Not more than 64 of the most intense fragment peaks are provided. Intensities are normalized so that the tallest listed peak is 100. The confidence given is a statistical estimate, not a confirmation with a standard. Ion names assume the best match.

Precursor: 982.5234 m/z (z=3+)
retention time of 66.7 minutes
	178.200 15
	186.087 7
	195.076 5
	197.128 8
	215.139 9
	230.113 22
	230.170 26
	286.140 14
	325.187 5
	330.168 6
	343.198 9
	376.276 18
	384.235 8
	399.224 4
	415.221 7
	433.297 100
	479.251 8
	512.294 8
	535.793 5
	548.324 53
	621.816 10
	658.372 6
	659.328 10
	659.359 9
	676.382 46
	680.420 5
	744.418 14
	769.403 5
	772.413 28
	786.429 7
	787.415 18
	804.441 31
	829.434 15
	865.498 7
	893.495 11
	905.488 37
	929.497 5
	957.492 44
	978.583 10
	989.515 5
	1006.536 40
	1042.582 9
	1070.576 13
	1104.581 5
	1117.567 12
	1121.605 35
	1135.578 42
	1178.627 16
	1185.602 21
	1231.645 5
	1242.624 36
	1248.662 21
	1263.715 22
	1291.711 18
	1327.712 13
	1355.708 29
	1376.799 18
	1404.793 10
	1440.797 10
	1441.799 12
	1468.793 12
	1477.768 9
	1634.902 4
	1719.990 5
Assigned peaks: {"internal-GQ": 186.09, "internal-IT-H2O": 197.13, "internal-IT": 215.14, "internal-TQ": 230.11, "tag ion": 230.17, "internal-IDG": 286.14, "internal-ITQ-H2O": 325.19, "b5²⁺": 330.17, "internal-ITQ": 343.20, "y1": 376.28, "b3": 384.24, "internal-IDGL": 399.22, "b7²⁺": 415.22, "y2": 433.30, "b8²⁺": 479.25, "b4": 512.29, "b9²⁺": 535.79, "y3": 548.32, "b11²⁺": 621.82, "y4-H2O": 658.37, "b5": 659.33, "y4-NH3": 659.36, "y4": 676.38, "a6": 744.42, "b6": 772.41, "y5-H2O": 786.43, "y5-NH3": 787.42, "y5": 804.44, "b7": 829.43, "b8-CH4SO": 893.50, "y6": 905.49, "y15-H2O²⁺": 929.50, "b8": 957.49, "y7-NH3": 989.52, "y7": 1006.54, "a9": 1042.58, "b9": 1070.58, "y8-H2O": 1117.57, "b10-CH4SO": 1121.61, "y8": 1135.58, "b11-CH4SO": 1178.63, "b10": 1185.60, "y9-NH3": 1231.65, "b11": 1242.62, "y9": 1248.66, "b12-CH4SO": 1291.71, "a12": 1327.71, "b12": 1355.71, "b13-CH4SO": 1404.79, "a13": 1440.80, "a13 13C": 1441.80, "b13": 1468.79, "y11": 1477.77}
Potential peptides:
- RVQQM[Oxidation]IGQIDGLITQLETTQQDGK[TMT6plex] (99%)
Modified residues: oxidation on M5 and a TMT 6/10/11-plex tag on K24
Monoisotopic mass: 2944.5491 Da
Error: -0.2 ppm
Bonds covered: 20 of 23
Protein: Mitochondrial proton/calcium exchanger protein (Letm1, Q9Z2I0)
Order taken from the database: R1-Q3, T14-Q15

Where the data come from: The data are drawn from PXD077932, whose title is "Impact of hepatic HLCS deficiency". Sample organism: Mus musculus. The sample: run type: fraction series; material: liver; genotype: Hlcs floxed; time: 24 h fasted; tmt mix: eGFP-injected control and iCre-injected Hlcs liver knockout; fraction: 16. Proteins were proteolysed with trypsin. Mass spectrometer: Orbitrap Fusion Lumos. Fragmentation method: HCD.